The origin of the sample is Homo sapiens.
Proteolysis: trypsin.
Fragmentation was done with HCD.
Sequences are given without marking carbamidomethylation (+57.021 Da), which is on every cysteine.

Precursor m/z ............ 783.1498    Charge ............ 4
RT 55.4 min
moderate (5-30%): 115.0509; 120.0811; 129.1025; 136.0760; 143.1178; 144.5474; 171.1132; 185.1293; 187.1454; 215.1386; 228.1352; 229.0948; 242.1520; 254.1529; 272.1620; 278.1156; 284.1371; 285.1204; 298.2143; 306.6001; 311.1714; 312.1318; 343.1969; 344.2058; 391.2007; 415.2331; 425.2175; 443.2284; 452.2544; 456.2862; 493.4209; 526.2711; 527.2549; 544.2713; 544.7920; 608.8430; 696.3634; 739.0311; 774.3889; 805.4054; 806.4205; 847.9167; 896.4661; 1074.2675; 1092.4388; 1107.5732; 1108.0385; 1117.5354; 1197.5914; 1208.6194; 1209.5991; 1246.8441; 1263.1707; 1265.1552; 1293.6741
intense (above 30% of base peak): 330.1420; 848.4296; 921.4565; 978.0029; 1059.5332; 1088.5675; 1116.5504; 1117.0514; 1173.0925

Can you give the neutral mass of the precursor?
The value is 3128.570 Da, the product of (m/z − 1.00728) and 4.

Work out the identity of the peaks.
1088.57	y11
544.79	y11++
608.84	y12++ +K
847.92	y16++
921.46	y17++ +F
978.00	y18++ +I
1059.53	y19++ +Y
1116.55	y20++ +N
1173.09	y21++ +L
1208.62	y22++ +A
1265.16	y23++ +L
1293.67	y24++ +G
896.47	y25+++ +T
115.05	b2 +GG
229.09	b3 +N
330.14	b4 +T
443.23	b5 +L
544.27	b6 +T
129.10	y1-H2O
774.39	y15-H2O++
1108.04	y20-NH3++
312.13	b4-H2O
425.22	b5-H2O
526.27	b6-H2O
527.25	b6-NH3
696.36	b8-H2O
415.23	a5
143.12	internal-GL-CO
171.11	internal-GL
185.13	internal-LA
187.15	internal-TL-CO
215.14	internal-TL
228.14	internal-LN
242.15	internal-GLA
254.15	internal-LTG-H2O
272.16	internal-LTG
278.12	internal-NY
298.21	internal-LAL
343.20	internal-TGLA
391.20	internal-LNY
120.08	imm F
136.08	imm Y
1117.05	y20++ M+1

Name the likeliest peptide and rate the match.
GGNTLTGLALNYIFEN[Deamidated]SFKPEAGSRTGVSK, 0.99